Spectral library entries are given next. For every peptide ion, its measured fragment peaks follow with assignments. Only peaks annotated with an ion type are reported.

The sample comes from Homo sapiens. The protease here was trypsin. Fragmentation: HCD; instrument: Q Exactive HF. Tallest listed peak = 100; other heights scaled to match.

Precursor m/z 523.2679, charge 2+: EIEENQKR
84.045 11 immonium E-H2O
84.081 29 immonium K-NH3
86.097 29 immonium L/I
102.055 37 a(1)
112.087 5 immonium R-NH3
175.119 35 y(1)
215.139 99 a(2)
225.123 18 b(2)-H2O
241.081 6 EE-H2O internal
243.134 16 b(2)
259.094 8 EE internal
273.162 4 y(4)++
303.214 11 y(2)
328.678 8 y(5)-H2O++
337.682 7 y(5)++
354.167 9 b(3)-H2O
393.199 22 y(6)-H2O++
402.209 33 y(6)++
431.273 11 y(3)
449.743 6 y(7)-H2O++
458.747 22 y(7)++
514.264 100 prec-H2O++
528.291 7 y(4)-NH3
545.317 34 y(4)
656.352 5 y(5)-H2O
657.333 8 y(5)-NH3
674.358 42 y(5)
785.389 11 y(6)-H2O
786.383 12 y(6)-NH3
803.402 98 y(6)
916.480 8 y(7)
P(correct): 99%

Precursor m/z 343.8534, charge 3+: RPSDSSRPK
74.061 12 y(1)++
84.081 94 immonium K-NH3
88.040 48 immonium D
112.087 20 immonium R-NH3
129.102 42 y(1)-H2O
130.086 16 y(1)-NH3
147.113 23 y(1)
157.061 5 SS-H2O internal
162.094 5 b(3)-H2O++
175.071 8 SS internal
203.067 6 SD internal
244.169 13 y(2)
254.161 48 b(2)
278.665 6 y(5)-H2O++
287.669 53 y(5)++
323.184 20 b(3)-H2O
331.172 11 SSR internal
337.849 32 prec-H2O+++
341.194 34 b(3)
379.699 7 y(7)-H2O++
383.241 7 y(3)-NH3
384.693 15 b(7)-H2O++
393.696 36 b(7)++
400.267 21 y(3)
428.220 5 y(8)-H2O++
437.223 9 y(8)++
439.194 9 b(4)-NH3
442.224 23 b(8)++
456.221 100 b(4)
469.291 10 y(4)-H2O
470.273 13 y(4)-NH3
487.300 58 y(4)
543.252 10 b(5)
556.321 10 y(5)-H2O
557.305 9 y(5)-NH3
574.332 42 y(5)
630.284 6 b(6)
689.367 12 y(6)
776.391 11 y(7)
P(correct): 99%

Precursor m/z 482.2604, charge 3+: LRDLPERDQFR
112.086 14 immonium R-NH3
120.081 63 immonium F
158.092 17 y(1)-NH3
175.119 56 y(1)
253.165 25 b(2)-NH3
322.185 11 y(2)
361.190 29 y(5)++
368.190 10 b(3)-NH3
385.221 65 b(3)
440.749 10 b(7)++
450.247 40 y(3)
465.723 14 y(7)-NH3++
474.241 28 y(7)++
476.585 47 prec-NH3+++
530.781 100 y(8)++
562.296 28 b(9)++
565.272 25 y(4)
588.295 66 y(9)++
635.824 14 b(10)++
657.835 25 y(10)-NH3++
724.392 13 b(6)
P(correct): 99%